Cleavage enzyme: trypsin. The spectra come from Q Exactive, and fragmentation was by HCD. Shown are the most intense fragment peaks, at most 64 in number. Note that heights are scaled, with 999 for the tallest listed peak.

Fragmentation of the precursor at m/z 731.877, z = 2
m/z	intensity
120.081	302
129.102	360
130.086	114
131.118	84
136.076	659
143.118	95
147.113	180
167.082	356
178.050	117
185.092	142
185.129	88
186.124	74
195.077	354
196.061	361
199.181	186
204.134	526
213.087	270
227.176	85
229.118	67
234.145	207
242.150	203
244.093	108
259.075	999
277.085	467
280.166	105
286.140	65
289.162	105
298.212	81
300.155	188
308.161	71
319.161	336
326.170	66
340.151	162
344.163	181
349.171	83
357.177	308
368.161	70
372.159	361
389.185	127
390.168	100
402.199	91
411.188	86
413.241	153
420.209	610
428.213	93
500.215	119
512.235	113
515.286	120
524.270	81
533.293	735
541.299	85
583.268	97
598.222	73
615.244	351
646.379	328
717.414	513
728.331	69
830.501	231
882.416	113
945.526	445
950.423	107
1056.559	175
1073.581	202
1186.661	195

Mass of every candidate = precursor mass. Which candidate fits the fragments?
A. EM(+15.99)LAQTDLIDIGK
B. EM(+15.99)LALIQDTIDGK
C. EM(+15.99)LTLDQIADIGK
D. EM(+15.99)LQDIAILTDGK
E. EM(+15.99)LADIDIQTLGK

EM(+15.99)LQDIAILTDGK, labeled D. Compare the matched b and y ions: 6 for A, 8 for B, 6 for C, 13 for D and 6 for E.

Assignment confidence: 99%
Annotated peaks:
ion	m/z
y(1)-H2O	129.102
y(1)-NH3	130.086
y(1)	147.113
internal-IA	185.129
y(2)-H2O	186.124
internal-IL-CO	199.181
y(2)	204.134
b(2)-CH4SO	213.087
internal-IL	227.176
internal-DI	229.118
internal-LQ	242.150
internal-QD	244.093
b(2)-H2O	259.075
b(2)	277.085
internal-IAI	298.212
internal-DIA	300.155
y(3)	319.161
b(3)-CH4SO	326.170
internal-LQD	357.177
b(3)-H2O	372.159
internal-M(+15.99)LQ	389.185
b(3)	390.168
y(4)-H2O	402.199
internal-DIAI	413.241
y(4)	420.209
internal-QDIA	428.213
b(4)-H2O	500.215
y(5)-H2O	515.286
y(5)	533.293
b(5)-H2O	615.244
y(6)	646.379
y(7)	717.414
b(6)-H2O	728.331
y(8)	830.501
y(9)	945.526
y(10)-NH3	1056.559
y(10)	1073.581
y(11)	1186.661